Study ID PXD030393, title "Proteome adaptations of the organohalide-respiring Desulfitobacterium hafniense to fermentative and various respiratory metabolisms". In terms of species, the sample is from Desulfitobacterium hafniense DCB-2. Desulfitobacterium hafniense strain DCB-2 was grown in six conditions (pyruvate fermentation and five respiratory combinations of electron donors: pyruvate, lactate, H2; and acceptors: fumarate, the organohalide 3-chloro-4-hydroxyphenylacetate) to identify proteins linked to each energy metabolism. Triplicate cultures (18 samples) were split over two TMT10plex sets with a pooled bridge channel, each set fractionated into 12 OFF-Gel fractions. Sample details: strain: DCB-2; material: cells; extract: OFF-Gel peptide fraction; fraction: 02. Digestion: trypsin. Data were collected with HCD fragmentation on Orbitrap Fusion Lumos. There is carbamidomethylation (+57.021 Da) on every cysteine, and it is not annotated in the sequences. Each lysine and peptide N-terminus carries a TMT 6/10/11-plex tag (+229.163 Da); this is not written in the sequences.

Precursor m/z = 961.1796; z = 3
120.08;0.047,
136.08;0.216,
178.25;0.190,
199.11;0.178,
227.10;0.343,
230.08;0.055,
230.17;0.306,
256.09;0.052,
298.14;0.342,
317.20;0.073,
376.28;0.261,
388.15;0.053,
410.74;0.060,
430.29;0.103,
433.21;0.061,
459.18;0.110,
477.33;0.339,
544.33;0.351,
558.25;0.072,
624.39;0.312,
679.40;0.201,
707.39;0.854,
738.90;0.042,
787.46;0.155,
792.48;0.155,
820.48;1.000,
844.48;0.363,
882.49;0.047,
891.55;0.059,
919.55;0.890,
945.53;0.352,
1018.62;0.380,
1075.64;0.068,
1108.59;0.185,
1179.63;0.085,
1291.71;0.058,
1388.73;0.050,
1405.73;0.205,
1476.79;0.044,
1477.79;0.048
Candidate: SLNYLVVGTDNAPEAYTGYFTK
Confidence: 99%
Precursor error: +7.6 ppm
Intensity explained: 90%
Bond coverage: 18 of 21
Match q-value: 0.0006
Protein match: NH(3)-dependent NAD(+) synthetase (nadE, B8FWX5)
Protein's organism: Desulfitobacterium hafniense
Termini: one end was not made by the enzyme
Residues the ladder does not order: T9-D10, N11-A12, P13-E14
Identified fragments: 376.28 = y1; 477.33 = y2; 624.39 = y3; 787.46 = y4; 844.48 = y5; 945.53 = y6; 1108.59 = y7; 1179.63 = y8; 317.20 = b1; 430.29 = b2; 544.33 = b3; 707.39 = b4; 820.48 = b5; 919.55 = b6; 1018.62 = b7; 1075.64 = b8; 1291.71 = b10; 1476.79 = b12; 1388.73 = b11-NH3; 679.40 = a4; 792.48 = a5; 891.55 = a6; 199.11 = int PE-CO; 227.10 = int PE; 230.08 = int DN; 298.14 = int APE; 388.15 = int GTDN; 120.08 = immonium F; 136.08 = immonium Y; 230.17 = tag ion; 1477.79 = b12 iso1